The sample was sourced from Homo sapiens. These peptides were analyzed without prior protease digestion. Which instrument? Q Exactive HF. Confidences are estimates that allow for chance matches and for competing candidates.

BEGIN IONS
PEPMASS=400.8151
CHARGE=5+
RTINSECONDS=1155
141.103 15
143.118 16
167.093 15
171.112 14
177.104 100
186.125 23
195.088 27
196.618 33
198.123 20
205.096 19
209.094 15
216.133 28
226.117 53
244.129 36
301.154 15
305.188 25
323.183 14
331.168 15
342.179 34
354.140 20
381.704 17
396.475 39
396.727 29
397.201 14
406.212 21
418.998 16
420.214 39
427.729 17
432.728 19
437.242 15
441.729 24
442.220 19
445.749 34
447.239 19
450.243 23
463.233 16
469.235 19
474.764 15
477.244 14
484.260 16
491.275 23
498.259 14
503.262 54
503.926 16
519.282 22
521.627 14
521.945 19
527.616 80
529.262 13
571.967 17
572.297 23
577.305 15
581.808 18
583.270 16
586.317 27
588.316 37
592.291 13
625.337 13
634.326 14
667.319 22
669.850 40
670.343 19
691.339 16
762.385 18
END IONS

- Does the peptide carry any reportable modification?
  No modifications to list.

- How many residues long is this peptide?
  19 amino acid residues.

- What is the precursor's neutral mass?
  Result 1999.039 Da; calc: (m/z − 1.00728) × 5.

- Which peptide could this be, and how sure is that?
  SKGFGGKYGIDKDKVDKSA [firm]

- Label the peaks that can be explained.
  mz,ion
198.123,b2-H2O+
216.133,b2+
305.188,y3+
381.704,y7++
420.214,y4+
432.728,b9-H2O++
437.242,y8-NH3++
441.729,b9++
445.749,y8++
477.244,b5+
498.259,b10++
503.262,y9++
519.282,y5+
527.616,b15+++
588.316,y11++
669.850,y12++
762.385,y7+

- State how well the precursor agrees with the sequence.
  A theoretical m/z of 400.8148 puts the error at +0.8 ppm.

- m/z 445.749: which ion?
  It is y8++ at m/z 445.749: the last 8 residues (KDKVDKSA), charge 2+.

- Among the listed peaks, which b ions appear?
  b2, b5, b9, b10 and b15.